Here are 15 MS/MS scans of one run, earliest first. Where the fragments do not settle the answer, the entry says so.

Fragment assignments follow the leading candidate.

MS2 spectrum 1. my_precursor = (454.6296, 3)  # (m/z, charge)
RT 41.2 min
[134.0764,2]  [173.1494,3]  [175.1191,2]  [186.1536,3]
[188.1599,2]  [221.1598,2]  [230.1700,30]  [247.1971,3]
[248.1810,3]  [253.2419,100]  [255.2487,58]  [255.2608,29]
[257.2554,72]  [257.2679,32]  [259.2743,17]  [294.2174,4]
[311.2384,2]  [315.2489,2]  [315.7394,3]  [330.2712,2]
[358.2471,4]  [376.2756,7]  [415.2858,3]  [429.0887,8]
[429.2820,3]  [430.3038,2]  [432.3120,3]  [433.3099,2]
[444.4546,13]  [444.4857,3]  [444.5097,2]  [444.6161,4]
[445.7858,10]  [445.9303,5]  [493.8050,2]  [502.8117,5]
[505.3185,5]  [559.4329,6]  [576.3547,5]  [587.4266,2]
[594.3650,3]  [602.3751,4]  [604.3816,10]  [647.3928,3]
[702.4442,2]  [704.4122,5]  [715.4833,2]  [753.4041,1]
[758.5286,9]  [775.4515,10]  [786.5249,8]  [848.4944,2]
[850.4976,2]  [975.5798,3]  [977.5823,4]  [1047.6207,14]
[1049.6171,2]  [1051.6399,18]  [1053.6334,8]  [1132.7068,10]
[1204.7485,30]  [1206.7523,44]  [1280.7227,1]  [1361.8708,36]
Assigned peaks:
mz,ion
376.28,y(1)
505.32,y(2)
576.35,y(3)
647.39,y(4)
704.41,y(5)
775.45,y(6)
587.43,b(1)
294.22,b(1)^2+
715.48,b(3)
358.25,b(3)^2+
786.52,b(4)
429.28,b(5)^2+
493.81,b(6)^2+
559.43,a(1)
758.53,a(4)
1361.87,prec
230.17,intact tag
Top candidate: (tmt)-K(tmt)AGAAEK(tmt) 0.90

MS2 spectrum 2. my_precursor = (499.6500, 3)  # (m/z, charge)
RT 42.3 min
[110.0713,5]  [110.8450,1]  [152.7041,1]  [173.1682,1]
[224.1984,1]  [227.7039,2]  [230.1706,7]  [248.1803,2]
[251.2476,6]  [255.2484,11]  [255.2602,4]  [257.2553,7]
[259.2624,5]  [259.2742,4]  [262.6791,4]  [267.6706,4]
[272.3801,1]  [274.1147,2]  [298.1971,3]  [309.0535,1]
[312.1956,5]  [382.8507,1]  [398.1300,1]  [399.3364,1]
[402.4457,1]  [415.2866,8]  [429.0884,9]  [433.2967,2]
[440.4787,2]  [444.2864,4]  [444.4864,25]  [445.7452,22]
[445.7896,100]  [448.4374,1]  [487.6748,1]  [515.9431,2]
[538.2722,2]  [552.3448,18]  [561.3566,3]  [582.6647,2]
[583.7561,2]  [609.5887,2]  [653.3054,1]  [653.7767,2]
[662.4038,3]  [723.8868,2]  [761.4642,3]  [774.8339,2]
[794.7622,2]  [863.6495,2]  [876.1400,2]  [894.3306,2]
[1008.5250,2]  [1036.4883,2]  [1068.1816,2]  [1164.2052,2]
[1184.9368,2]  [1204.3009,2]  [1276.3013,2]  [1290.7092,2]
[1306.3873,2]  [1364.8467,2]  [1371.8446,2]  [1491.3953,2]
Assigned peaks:
mz,ion
433.30,y(2)
561.36,y(4)
662.40,y(5)
761.46,y(6)
415.29,b(2)
552.34,b(3)
312.20,b(4)^2+
267.67,b(3)-18^2+
110.07,immonium H
230.17,intact tag
Top candidate: GK(tmt)HALVTGAGK(tmt) 0.99

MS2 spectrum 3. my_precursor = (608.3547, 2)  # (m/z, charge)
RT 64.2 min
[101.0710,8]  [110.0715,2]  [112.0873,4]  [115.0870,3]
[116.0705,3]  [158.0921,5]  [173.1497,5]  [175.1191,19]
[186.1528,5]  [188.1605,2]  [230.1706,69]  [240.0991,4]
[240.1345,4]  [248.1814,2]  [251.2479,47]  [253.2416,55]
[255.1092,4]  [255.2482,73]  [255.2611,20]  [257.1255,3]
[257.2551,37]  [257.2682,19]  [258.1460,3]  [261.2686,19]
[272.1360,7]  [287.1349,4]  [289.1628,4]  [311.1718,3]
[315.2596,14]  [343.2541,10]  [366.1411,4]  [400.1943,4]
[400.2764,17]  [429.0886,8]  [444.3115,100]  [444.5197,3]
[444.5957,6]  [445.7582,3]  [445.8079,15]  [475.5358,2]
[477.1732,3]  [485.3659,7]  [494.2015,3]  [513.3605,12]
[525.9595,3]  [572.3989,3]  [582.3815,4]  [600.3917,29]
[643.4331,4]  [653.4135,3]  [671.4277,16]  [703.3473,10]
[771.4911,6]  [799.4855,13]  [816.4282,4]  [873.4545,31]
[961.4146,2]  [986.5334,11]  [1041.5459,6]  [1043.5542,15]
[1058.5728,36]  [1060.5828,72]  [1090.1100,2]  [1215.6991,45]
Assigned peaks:
mz,ion
175.12,y(1)
289.16,y(2)
703.35,y(6)
816.43,y(7)
873.45,y(8)
343.25,b(1)
400.28,b(2)
513.36,b(3)
600.39,b(4)
671.43,b(5)
799.49,b(6)
158.09,y(1)-17
272.14,y(2)-17
400.19,y(3)-17
582.38,b(4)-18
653.41,b(5)-18
315.26,a(1)
485.37,a(3)
572.40,a(4)
643.43,a(5)
771.49,a(6)
1215.70,prec
240.13,internal GIS-18
258.15,internal GIS
287.13,internal SAQ
101.07,immonium Q
112.09,immonium R-17
230.17,intact tag
Top candidate: (tmt)-IGISAQQNR 0.99

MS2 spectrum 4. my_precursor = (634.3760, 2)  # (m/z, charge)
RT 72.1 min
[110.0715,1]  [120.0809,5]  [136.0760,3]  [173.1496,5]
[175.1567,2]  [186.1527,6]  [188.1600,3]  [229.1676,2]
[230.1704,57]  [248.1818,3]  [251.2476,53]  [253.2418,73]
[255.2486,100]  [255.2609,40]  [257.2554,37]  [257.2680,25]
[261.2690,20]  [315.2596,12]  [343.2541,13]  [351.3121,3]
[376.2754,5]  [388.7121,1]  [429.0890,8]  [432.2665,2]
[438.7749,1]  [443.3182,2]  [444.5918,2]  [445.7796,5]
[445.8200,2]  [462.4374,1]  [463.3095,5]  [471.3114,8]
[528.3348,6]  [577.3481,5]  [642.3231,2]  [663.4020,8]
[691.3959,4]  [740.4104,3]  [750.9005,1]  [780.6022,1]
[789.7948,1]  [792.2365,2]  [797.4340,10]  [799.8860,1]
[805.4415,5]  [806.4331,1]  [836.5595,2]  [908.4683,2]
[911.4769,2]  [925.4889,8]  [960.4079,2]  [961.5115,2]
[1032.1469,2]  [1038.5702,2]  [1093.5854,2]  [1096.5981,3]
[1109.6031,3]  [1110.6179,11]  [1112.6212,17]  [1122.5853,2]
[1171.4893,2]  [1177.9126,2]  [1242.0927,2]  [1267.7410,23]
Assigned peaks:
mz,ion
376.28,y(1)
463.31,y(2)
577.35,y(3)
740.41,y(4)
797.43,y(5)
925.49,y(6)
343.25,b(1)
471.31,b(2)
528.33,b(3)
691.40,b(4)
805.44,b(5)
908.47,y(6)-17
315.26,a(1)
443.32,a(2)
663.40,a(4)
1267.74,prec
136.08,immonium Y
230.17,intact tag
Top candidate: (tmt)-LQGYNSK(tmt) 0.90

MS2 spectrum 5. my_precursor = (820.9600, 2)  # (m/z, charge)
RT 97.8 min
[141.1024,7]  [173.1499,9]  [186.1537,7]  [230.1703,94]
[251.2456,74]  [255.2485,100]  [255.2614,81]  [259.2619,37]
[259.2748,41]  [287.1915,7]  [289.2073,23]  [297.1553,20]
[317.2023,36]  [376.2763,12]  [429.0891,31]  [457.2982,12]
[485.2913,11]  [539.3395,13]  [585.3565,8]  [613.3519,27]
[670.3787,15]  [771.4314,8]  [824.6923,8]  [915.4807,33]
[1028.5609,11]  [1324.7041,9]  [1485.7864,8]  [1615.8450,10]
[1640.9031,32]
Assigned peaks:
mz,ion
376.28,y(1)
539.34,y(2)
670.38,y(3)
771.43,y(4)
915.48,y(6)
1028.56,y(7)
1324.70,y(10)
317.20,b(1)
485.29,b(3)
613.35,b(4)
289.21,a(1)
457.30,a(3)
585.36,a(4)
1640.90,prec
297.16,internal PAQ
230.17,intact tag
Top candidate: (tmt)-SPAQLGSTMYK(tmt) 0.99

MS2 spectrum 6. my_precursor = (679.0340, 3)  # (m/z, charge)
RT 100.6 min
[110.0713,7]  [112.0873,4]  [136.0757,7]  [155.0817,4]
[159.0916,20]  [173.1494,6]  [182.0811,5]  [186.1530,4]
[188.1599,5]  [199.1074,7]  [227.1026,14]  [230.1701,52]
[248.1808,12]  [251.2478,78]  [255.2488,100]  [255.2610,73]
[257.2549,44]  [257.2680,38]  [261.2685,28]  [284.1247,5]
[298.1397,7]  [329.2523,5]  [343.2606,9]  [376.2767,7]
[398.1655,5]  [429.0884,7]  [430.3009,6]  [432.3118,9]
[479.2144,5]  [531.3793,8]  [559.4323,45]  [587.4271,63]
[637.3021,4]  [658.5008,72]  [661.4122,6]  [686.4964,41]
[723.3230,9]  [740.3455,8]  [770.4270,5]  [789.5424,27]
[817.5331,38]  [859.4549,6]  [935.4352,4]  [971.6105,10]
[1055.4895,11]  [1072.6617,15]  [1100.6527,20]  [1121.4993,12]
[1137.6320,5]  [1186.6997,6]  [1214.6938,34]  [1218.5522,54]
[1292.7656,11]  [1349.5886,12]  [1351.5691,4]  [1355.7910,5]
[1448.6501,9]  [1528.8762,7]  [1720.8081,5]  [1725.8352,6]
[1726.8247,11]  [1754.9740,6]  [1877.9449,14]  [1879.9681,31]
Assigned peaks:
mz,ion
182.08,y(1)
479.21,y(4)
935.44,y(7)
1121.50,y(9)
1218.55,y(10)
1349.59,y(11)
1448.65,y(12)
587.43,b(1)
686.50,b(2)
817.53,b(3)
971.61,b(5)
1100.65,b(6)
1214.69,b(7)
770.43,b(9)-17^2+
559.43,a(1)
658.50,a(2)
789.54,a(3)
1072.66,a(6)
1186.70,a(7)
155.08,internal PG
199.11,internal PE-28
227.10,internal PE
284.12,internal PGE
298.14,internal PEA
398.17,internal PGEN
740.35,internal PGENWR
112.09,immonium R-17
136.08,immonium Y
159.09,immonium W
230.17,intact tag
Top candidate: (tmt)-K(tmt)VMPGENWRPEAY 0.99

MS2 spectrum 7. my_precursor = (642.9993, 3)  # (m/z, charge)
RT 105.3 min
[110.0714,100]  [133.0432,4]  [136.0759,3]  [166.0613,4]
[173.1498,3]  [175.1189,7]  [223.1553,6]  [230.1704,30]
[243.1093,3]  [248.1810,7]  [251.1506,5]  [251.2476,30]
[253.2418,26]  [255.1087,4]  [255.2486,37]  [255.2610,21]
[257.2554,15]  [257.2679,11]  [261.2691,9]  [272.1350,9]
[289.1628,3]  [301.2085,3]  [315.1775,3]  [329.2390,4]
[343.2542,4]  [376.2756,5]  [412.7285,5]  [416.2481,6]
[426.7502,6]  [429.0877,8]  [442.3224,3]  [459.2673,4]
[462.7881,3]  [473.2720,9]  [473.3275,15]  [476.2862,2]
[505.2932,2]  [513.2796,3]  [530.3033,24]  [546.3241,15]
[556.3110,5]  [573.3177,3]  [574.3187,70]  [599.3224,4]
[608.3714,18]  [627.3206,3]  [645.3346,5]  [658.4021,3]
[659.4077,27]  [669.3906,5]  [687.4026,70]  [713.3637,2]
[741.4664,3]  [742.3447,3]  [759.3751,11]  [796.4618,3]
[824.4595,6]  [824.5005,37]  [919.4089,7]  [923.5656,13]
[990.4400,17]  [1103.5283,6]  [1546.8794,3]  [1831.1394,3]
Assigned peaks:
mz,ion
175.12,y(1)
289.16,y(2)
459.27,y(4)
530.30,y(5)
645.33,y(6)
759.38,y(7)
919.41,y(8)
990.44,y(9)
1103.53,y(10)
416.25,b(1)
473.27,b(2)
574.32,b(3)
687.40,b(4)
824.46,b(5)
412.73,b(5)^2+
272.14,y(2)-17
513.28,y(5)-17
742.34,y(7)-17
556.31,b(3)-18
669.39,b(4)-18
546.32,a(3)
659.41,a(4)
796.46,a(5)
223.16,internal IH-28
251.15,internal IH
110.07,immonium H
133.04,immonium C(cam)
230.17,intact tag
Top candidate: (tmt)-WGTIHIAC(cam)NN(deam)AGINR 0.95

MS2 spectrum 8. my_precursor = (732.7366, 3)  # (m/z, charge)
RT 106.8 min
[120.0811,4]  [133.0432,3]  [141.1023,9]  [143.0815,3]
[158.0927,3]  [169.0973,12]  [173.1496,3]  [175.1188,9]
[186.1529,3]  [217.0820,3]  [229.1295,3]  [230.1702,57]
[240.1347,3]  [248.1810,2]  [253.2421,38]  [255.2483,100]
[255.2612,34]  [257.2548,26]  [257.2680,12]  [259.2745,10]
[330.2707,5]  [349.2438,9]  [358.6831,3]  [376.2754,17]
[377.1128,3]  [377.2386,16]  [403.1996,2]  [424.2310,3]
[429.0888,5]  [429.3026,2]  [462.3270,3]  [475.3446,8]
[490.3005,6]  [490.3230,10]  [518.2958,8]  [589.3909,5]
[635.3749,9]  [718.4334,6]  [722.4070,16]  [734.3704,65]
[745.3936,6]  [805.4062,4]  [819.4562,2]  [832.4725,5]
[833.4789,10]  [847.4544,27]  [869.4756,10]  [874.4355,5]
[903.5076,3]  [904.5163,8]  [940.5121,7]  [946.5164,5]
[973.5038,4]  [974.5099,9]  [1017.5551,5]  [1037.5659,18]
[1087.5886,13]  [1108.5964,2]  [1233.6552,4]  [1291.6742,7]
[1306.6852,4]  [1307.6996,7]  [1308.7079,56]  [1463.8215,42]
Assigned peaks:
mz,ion
376.28,y(1)
475.34,y(2)
635.37,y(3)
722.41,y(4)
869.48,y(5)
940.51,y(6)
1037.57,y(7)
1108.60,y(8)
518.30,b(2)
734.37,b(4)
847.45,b(5)
424.23,b(5)^2+
946.52,b(6)
1017.56,b(7)
1233.66,y(10)-17
358.68,b(4)-18^2+
330.27,a(1)
490.30,a(2)
819.46,a(5)
240.13,internal AAP
377.11,internal C(cam)TD
403.20,internal PAFS
120.08,immonium F
133.04,immonium C(cam)
230.17,intact tag
Top candidate: K(tmt)C(cam)TDLVAAAPAFSC(cam)VK(tmt) 0.90 or (tmt)-KC(cam)TDLVAAAPAFSC(cam)VK(tmt) 0.10

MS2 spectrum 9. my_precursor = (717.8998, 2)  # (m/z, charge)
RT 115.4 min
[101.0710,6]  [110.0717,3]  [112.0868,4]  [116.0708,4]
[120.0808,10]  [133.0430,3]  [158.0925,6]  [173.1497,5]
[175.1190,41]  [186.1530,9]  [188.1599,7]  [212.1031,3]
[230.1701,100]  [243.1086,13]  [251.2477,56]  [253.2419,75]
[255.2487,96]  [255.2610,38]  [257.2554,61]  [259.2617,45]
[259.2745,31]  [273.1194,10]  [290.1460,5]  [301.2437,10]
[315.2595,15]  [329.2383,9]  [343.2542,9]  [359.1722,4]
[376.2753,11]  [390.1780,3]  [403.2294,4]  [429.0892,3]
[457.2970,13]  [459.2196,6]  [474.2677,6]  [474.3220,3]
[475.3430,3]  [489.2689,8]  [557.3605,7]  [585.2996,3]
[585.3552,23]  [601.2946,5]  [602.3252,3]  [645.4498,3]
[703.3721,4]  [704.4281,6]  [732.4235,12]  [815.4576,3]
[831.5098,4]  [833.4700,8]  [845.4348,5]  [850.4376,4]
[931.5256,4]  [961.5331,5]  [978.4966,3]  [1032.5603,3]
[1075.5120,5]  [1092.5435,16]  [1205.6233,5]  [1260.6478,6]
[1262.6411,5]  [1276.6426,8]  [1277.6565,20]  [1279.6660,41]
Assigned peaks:
mz,ion
175.12,y(1)
290.15,y(2)
403.23,y(3)
474.27,y(4)
602.33,y(5)
703.37,y(6)
850.44,y(7)
978.50,y(8)
1092.54,y(9)
343.25,b(1)
457.30,b(2)
585.36,b(3)
732.42,b(4)
833.47,b(5)
961.53,b(6)
1032.56,b(7)
158.09,y(1)-17
273.12,y(2)-17
585.30,y(5)-17
1075.51,y(9)-17
815.46,b(5)-18
315.26,a(1)
557.36,a(3)
704.43,a(4)
390.18,internal NQF
101.07,immonium Q
112.09,immonium R-17
120.08,immonium F
230.17,intact tag
Top candidate: (tmt)-INQFTQALDR 0.99

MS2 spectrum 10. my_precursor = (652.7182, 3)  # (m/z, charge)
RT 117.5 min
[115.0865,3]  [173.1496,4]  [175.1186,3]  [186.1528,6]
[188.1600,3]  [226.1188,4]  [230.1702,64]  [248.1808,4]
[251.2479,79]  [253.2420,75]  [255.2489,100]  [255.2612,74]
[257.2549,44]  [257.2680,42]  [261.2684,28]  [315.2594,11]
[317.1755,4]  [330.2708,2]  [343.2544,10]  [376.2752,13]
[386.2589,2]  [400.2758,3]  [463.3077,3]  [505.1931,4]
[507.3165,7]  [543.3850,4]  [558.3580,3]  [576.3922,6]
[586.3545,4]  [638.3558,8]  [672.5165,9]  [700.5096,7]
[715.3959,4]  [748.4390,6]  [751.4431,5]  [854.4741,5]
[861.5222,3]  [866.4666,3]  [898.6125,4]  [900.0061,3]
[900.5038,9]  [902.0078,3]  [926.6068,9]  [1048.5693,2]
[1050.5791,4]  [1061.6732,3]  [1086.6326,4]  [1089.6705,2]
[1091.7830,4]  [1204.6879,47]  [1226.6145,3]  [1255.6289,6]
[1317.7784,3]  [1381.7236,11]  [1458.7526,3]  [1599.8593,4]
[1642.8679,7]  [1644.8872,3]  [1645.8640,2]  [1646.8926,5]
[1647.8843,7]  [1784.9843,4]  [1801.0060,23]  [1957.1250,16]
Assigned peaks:
mz,ion
376.28,y(1)
507.32,y(2)
638.36,y(3)
751.44,y(4)
866.47,y(5)
1255.63,y(8)
343.25,b(1)
700.51,b(2)
926.61,b(4)
1089.67,b(5)
1204.69,b(6)
1317.78,b(7)
315.26,a(1)
672.52,a(2)
898.61,a(4)
1061.67,a(5)
230.17,intact tag
Top candidate: (tmt)-LK(tmt)PEYDIMMK(tmt) at M+1 0.99

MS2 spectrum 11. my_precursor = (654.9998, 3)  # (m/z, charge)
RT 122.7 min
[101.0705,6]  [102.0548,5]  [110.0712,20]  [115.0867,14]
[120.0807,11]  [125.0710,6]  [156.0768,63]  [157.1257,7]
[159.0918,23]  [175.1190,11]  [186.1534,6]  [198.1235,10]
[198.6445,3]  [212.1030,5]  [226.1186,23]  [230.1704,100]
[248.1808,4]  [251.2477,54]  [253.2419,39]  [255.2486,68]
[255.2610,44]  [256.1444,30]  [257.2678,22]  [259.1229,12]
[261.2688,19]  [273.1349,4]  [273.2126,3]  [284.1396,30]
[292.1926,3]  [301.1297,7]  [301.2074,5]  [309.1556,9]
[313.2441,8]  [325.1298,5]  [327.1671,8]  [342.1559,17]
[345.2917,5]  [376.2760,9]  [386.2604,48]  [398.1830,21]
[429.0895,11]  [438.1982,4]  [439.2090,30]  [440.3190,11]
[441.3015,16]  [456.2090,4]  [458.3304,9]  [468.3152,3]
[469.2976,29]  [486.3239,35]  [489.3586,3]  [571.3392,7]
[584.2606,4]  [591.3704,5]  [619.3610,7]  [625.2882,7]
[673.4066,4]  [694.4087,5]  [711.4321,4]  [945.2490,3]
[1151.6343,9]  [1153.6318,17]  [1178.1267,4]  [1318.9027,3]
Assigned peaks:
mz,ion
156.08,y(1)
342.16,y(2)
439.21,y(3)
625.29,y(4)
486.32,b(2)
292.19,b(3)^2+
711.43,b(4)
468.32,b(2)-18
469.30,b(2)-17
694.41,b(4)-17
101.07,a(1)
458.33,a(2)
309.16,internal PQT-18
327.17,internal PQT
398.18,internal PWN
456.21,internal PQTE
584.26,internal PWNW
102.05,immonium E
110.07,immonium H
159.09,immonium W
230.17,intact tag
Top candidate: QK(tmt)PQTEPWNWPWH 0.99

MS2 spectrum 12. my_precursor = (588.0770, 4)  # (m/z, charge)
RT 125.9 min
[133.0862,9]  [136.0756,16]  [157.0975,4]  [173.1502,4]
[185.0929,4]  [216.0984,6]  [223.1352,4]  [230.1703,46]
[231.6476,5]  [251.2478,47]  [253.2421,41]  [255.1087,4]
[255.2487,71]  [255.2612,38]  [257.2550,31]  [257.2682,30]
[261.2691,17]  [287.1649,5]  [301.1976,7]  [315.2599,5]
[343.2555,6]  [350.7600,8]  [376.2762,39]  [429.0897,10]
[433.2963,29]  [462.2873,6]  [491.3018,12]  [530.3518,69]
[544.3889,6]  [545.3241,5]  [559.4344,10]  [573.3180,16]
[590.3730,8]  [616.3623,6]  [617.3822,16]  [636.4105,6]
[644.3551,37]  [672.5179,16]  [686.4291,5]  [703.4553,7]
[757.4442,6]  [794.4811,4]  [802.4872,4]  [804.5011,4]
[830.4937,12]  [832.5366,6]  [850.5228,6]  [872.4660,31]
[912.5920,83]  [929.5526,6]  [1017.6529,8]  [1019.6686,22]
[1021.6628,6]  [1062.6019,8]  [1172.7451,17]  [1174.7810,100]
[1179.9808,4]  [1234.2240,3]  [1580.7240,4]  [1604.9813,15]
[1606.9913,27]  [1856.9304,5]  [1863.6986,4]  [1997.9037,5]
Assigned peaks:
mz,ion
376.28,y(1)
433.30,y(2)
530.35,y(3)
617.38,y(4)
830.49,y(7)
929.55,y(8)
573.32,b(3)
644.36,b(4)
757.44,b(5)
872.47,b(6)
545.32,a(3)
616.36,a(4)
136.08,immonium Y
230.17,intact tag
Top candidate: (tmt)-SQQALDYGSQLVGGVSPGK(tmt) 0.99

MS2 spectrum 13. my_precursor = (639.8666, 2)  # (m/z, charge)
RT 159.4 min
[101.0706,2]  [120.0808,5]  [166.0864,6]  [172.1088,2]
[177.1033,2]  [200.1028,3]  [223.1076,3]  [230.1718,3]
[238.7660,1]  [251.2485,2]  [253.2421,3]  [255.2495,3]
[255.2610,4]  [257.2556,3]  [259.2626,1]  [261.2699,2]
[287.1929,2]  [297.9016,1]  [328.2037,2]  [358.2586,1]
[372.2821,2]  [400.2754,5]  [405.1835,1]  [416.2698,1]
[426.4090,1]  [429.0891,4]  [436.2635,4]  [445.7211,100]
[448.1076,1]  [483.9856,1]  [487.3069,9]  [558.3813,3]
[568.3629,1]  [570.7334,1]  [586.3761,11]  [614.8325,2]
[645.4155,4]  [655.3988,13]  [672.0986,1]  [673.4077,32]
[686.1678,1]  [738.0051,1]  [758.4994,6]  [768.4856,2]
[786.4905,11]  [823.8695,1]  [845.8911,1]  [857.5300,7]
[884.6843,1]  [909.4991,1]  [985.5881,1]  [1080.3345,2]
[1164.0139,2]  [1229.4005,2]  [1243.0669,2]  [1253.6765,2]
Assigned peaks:
mz,ion
166.09,y(1)
223.11,y(2)
287.19,b(1)
400.28,b(2)
487.31,b(3)
586.38,b(4)
673.41,b(5)
786.49,b(6)
857.53,b(7)
985.59,b(8)
568.36,b(4)-18
655.40,b(5)-18
768.49,b(6)-18
372.28,a(2)
558.38,a(4)
645.42,a(5)
758.50,a(6)
101.07,immonium Q
120.08,immonium F
230.17,intact tag
Top candidate: (tmt)-GISVSLAQAGF 0.99

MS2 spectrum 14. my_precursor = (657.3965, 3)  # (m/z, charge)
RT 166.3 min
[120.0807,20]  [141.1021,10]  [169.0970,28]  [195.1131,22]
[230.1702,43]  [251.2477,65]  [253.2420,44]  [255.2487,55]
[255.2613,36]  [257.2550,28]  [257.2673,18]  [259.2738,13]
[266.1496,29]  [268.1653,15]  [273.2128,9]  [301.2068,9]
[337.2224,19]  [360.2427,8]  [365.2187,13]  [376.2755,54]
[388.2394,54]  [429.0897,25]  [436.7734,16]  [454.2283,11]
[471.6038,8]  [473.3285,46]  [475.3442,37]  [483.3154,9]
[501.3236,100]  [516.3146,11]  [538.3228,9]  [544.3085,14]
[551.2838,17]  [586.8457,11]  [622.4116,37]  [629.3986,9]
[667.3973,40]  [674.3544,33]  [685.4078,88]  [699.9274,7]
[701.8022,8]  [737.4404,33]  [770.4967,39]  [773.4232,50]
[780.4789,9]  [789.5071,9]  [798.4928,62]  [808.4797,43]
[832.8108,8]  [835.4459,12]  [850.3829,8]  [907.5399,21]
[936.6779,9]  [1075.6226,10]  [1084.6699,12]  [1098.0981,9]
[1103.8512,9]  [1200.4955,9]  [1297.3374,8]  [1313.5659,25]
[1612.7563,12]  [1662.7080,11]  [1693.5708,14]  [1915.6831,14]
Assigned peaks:
mz,ion
376.28,y(1)
475.34,y(2)
622.41,y(3)
737.44,y(4)
808.48,y(5)
907.54,y(6)
538.32,y(8)^2+
586.85,y(9)^2+
301.21,b(1)
388.24,b(2)
501.32,b(3)
685.41,b(5)
798.49,b(6)
483.32,b(3)-18
667.40,b(5)-18
780.48,b(6)-18
273.21,a(1)
360.24,a(2)
473.33,a(3)
770.50,a(6)
141.10,internal PA-28
169.10,internal PA
195.11,internal PP
266.15,internal PPA
268.17,internal PAV
365.22,internal PPAV
454.23,internal PAVAD
551.28,internal PPAVAD
120.08,immonium F
230.17,intact tag
Top candidate: (tmt)-ASIPSLPPAVADFVK(tmt) 0.99

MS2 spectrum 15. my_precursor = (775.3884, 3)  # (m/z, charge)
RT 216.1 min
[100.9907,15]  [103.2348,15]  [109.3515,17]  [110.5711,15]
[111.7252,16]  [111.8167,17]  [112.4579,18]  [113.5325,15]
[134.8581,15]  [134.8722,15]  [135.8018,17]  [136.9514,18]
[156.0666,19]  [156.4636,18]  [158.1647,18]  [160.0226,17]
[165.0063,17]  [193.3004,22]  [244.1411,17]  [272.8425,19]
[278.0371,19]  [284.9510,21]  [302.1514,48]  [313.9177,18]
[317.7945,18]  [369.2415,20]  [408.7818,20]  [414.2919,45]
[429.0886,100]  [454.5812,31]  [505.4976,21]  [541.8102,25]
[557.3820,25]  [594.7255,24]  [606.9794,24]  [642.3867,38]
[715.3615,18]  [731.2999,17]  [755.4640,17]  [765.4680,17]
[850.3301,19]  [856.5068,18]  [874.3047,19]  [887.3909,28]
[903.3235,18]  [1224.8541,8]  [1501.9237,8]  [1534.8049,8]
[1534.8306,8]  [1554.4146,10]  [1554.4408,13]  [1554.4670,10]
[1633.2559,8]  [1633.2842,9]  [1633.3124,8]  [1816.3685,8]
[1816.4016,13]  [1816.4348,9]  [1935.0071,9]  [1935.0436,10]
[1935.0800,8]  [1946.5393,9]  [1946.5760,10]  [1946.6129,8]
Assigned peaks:
mz,ion
302.15,y(2)
414.29,b(2)
642.39,b(4)
755.46,b(5)
856.51,b(6)
Top candidate: (tmt)-ALPMLTSQDNEVTYMVPW 0.80 or something unlisted 0.20

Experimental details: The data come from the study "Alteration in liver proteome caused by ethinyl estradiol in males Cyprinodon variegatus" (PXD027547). Sample origin: Cyprinodon variegatus. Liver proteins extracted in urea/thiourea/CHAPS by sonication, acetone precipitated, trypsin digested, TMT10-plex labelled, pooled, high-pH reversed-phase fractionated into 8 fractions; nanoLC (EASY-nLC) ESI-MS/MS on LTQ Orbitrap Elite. Recorded for this sample: run type: fraction series; material: liver; sex: male; TMT mix: 5 ethinyl estradiol 100 ng/L pools and 5 solvent control (DMSO) pools; time: 7 days exposure. Protease for the digest: trypsin. Acquisition was done on LTQ Orbitrap Elite.